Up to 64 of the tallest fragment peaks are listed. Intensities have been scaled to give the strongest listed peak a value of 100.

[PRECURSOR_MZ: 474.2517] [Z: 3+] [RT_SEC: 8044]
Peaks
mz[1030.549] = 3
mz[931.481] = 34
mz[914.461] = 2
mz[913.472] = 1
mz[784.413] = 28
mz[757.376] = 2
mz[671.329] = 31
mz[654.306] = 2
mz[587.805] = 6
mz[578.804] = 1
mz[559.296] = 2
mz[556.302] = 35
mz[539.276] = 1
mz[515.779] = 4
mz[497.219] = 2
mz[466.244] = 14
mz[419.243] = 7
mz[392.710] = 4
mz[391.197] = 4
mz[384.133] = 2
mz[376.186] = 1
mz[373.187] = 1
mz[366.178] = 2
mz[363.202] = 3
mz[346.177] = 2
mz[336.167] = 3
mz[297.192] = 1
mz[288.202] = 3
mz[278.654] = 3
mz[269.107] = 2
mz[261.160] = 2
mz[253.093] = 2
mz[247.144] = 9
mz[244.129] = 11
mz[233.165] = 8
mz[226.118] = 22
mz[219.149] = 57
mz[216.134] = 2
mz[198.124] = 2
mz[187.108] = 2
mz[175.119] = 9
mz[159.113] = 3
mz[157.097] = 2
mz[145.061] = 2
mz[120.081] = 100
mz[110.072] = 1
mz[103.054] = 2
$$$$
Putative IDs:
1) FVGSVFLDHMLR (prob. 99%)
Explained intensity: 98%; Bonds covered: 10 of 11; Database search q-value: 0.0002; Measured neutral mass: 1419.733 Da; Order not shown by the fragments: F1-V2
Interpreted peaks: {"120.08": "imm(F)", "219.15": "a2+", "556.30": "y4+", "931.48": "y7+", "671.33": "y5+", "784.41": "y6+", "226.12": "VGS-H2O internal", "466.24": "y7++", "244.13": "VGS internal", "247.14": "b2+", "175.12": "y1+", "233.17": "FL-CO internal", "419.24": "y3+", "587.81": "y10++", "392.71": "y6++", "515.78": "y8++", "391.20": "b4+", "288.20": "y2+", "159.11": "SV-CO internal", "363.20": "a4+", "336.17": "y5++", "278.65": "y4++", "1030.55": "y8+", "253.09": "DH internal", "559.30": "y9++", "384.13": "DHM internal", "145.06": "GS internal", "187.11": "SV internal", "269.11": "HM internal", "366.18": "LDH internal", "497.22": "LDHM internal", "261.16": "FL internal", "654.31": "y5-NH3+", "157.10": "VG internal", "914.46": "y7-NH3+", "373.19": "b4-H2O+", "913.47": "y7-H2O+", "578.80": "y10-H2O++", "376.19": "FLD internal", "110.07": "imm(H)", "539.28": "y4-NH3+"}

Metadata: In terms of species, the sample is from Nautilia sp. PV-1. Sample details: strain: PV-1; material: cells; genome: NZ_CP026530. The proteins underwent trypsin digestion. The measurements were made on Q Exactive HF.